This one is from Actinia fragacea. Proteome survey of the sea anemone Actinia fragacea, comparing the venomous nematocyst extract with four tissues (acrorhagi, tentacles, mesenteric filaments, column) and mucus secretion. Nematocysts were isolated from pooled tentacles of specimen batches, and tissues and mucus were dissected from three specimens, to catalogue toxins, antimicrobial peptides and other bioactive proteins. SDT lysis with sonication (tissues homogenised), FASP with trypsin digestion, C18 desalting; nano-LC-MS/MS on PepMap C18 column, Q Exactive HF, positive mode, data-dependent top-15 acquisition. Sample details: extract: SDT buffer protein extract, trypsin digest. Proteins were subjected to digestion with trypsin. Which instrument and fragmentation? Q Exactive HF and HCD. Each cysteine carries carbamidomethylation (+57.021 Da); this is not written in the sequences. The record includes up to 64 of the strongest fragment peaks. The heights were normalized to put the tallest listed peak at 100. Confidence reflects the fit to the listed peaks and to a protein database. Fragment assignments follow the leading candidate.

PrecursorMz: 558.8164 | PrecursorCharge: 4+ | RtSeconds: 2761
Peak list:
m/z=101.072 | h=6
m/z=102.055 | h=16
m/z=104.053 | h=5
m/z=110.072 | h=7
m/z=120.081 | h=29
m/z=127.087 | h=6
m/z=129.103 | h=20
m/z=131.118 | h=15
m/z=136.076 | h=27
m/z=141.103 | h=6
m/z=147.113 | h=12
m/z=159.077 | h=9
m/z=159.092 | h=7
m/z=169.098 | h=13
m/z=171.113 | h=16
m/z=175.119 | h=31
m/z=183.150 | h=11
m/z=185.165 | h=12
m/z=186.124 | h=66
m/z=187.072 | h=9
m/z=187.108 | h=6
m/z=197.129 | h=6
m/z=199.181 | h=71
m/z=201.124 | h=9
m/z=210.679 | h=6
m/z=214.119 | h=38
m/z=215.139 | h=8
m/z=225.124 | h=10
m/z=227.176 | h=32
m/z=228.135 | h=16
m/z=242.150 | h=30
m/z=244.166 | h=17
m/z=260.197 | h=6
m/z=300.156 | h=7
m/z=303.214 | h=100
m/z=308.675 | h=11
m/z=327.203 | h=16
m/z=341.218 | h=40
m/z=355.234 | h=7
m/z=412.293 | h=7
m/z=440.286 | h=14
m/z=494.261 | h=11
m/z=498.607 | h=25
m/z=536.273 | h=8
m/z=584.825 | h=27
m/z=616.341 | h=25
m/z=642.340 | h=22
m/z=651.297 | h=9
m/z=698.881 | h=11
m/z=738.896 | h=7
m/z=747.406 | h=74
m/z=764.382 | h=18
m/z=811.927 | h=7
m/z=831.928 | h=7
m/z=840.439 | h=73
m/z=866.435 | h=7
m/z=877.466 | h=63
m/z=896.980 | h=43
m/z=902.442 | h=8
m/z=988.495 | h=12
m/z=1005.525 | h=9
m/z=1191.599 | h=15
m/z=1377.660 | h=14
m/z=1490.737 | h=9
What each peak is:
y1 +R 175.119
y2 +K 303.214
y5 +PTD 616.341
y5^2+ 308.675
y10^2+ 584.825
y11^2+ +D 642.340
y12^2+ +I 698.881
y13^2+ +P 747.406
y13^3+ 498.607
y14^2+ +E 811.927
y15^2+ +G 840.439
y16^2+ +I 896.980
b2 +II 227.176
b3 +N 341.218
b4 +V 440.286
y13-NH3^2+ 738.896
y15-NH3^2+ 831.928
a2 199.181
a4 412.293
int(GE-CO) 159.077
int(IG) 171.113
int(NV-CO) 186.124
int(GE) 187.072
int(NV) 214.119
int(IN) 228.135
int(IGE) 300.156
int(INV) 327.203
Imm-E 102.055
Best candidate: IINVIGEPIDERGPIPTDKR
How sure: 0.99
Modified residues: none | Error: +4.1 ppm | Share of listed intensity explained: 64% | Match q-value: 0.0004 | From protein: ATP synthase subunit beta (LOC116305101, A0A6P8IV21) | Position in protein: 172-191